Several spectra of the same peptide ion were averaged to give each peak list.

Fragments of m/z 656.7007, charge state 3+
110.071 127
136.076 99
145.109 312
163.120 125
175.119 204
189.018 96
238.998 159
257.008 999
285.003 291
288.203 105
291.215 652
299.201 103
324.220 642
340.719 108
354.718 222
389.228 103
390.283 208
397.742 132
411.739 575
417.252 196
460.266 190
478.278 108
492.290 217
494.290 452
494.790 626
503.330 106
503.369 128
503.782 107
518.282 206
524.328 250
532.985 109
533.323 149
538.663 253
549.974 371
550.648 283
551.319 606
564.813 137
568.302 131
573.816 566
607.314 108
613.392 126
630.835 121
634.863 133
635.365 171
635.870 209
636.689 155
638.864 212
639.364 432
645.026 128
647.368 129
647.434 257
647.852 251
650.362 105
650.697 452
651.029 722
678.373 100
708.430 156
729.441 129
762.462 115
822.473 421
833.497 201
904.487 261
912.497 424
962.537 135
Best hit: [iTRAQ4plex]-K[iTRAQ4plex]YQNPSEADK[iTRAQ4plex]LSR
Confidence in the match: confident
Formula: C77[13C]9H142N23[15N]3O26
Monoisotopic mass: 1967.0802 Da
Explained intensity: 37%
Backbone bonds with an ion: 8 of 12
Assignments: 175.119 is y1+ | 647.434 is y4+ | 324.220 is y4++ | 762.462 is y5+ | 833.497 is y6+ | 417.252 is y6++ | 962.537 is y7+ | 573.816 is y9++ | 630.835 is y10++ | 708.430 is b3+ | 354.718 is b3++ | 822.473 is b4+ | 411.739 is b4++ | 460.266 is b5++ | 503.782 is b6++ | 568.302 is b7++ | 564.813 is y9-H2O++ | 650.697 is parent-H2O+++ | 651.029 is parent-NH3+++ | 136.076 is imm Y | 145.109 is cleaved tag

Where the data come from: Sample organism: Plasmodium falciparum. Fragmentation was carried out by HCD.